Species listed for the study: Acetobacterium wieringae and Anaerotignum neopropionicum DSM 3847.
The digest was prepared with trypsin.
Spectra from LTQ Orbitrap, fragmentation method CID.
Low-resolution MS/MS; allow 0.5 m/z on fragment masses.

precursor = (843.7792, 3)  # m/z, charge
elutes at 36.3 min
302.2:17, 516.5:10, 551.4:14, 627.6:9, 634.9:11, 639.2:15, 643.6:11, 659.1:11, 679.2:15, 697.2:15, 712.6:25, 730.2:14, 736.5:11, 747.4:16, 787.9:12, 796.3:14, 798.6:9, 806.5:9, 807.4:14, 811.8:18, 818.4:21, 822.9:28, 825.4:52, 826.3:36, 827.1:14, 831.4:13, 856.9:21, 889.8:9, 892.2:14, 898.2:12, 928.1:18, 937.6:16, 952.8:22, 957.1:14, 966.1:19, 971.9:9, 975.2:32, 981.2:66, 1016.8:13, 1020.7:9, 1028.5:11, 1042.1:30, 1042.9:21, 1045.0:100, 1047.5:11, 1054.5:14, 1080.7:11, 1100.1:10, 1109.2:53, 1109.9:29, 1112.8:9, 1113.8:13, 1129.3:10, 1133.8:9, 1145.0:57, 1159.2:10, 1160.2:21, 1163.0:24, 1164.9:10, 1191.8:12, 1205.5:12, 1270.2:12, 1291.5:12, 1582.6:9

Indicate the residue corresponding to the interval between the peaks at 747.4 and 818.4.
The residue mass of alanine (A) is 71.0, which matches the gap of 71.0.

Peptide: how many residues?
Its length is 28 residues.

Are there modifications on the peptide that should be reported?
No, nothing to report.

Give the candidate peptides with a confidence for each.
AAVAGAGAGAIIMGATKDNAAAMVEVAK (almost certain, 99%)

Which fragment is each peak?
b10-H2O+	679.2
b10+ or y22+++	697.2
y7+	747.4
y8+	818.4
b20++	856.9
b21++	892.2
y19++	952.8
y20++	981.2
y21++	1016.8
y22++	1045.0
b13+	1054.5
y23++	1080.7
y24++	1109.2
y25++	1145.0

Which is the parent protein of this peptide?
Acetyl-CoA decarbonylase/synthase complex subunit gamma (FXB42_03305, A0A5D0WUF0, Acetobacterium wieringae), residues 168 to 195.

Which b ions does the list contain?
b13, b20 and b21.

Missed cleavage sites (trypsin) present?
It contains 1, located after K17.

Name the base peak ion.
m/z 1045.0 is due to y22++, that is, the last 22 residues (GAGAIIMGATKDNAAAMVEVAK), charge 2+.